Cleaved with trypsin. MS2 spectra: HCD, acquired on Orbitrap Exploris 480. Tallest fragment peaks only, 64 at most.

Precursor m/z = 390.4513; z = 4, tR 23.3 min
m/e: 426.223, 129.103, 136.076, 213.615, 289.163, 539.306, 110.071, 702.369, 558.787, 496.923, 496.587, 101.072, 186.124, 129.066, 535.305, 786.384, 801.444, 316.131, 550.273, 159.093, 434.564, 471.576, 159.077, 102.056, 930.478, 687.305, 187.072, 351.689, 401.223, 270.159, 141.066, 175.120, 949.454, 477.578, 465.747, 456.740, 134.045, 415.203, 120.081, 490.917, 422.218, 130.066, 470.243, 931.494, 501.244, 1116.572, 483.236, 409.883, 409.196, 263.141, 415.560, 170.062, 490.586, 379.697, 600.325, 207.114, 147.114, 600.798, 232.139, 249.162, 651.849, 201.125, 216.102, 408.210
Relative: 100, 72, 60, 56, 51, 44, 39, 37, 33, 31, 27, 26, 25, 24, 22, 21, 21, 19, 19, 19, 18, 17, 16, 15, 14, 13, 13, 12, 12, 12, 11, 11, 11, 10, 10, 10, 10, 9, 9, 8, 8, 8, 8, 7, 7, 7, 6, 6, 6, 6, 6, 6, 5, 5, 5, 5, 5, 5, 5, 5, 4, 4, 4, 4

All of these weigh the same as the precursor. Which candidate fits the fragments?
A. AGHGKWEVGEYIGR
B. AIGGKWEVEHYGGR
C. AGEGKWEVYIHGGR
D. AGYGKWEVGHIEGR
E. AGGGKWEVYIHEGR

Result: C, AGEGKWEVYIHGGR. How many b and y ions match? 5 for A, 5 for B, 20 for C, 5 for D and 5 for E.

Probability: 99%
Marked peaks: a2+ at 101.072, imm E at 102.056, imm H at 110.071, b2+ at 129.066, imm Y at 136.076, internal-GE-CO at 159.077, imm W at 159.093, y1+ at 175.120, internal-GK at 186.124, internal-GE at 187.072, y4++ at 213.615, y2+ at 232.139, internal-VY at 263.141, y5++ at 270.159, y3+ at 289.163, internal-WE at 316.131, y6++ at 351.689, y7++ at 401.223, y4-H2O+ at 408.210, y4-NH3+ at 409.196, y10+++ at 415.560, y4+ at 426.223, y11+++ at 434.564, y8-H2O++ at 456.740, y8++ at 465.747, y12+++ at 477.578, y13+++ at 496.587, y13+++ isotope at 496.923, internal-EGKW at 501.244, y5+ at 539.306, y9-NH3++ at 550.273, y9++ at 558.787, y6+ at 702.369, y7+ at 801.444, y8+ at 930.478, y9+ at 1116.572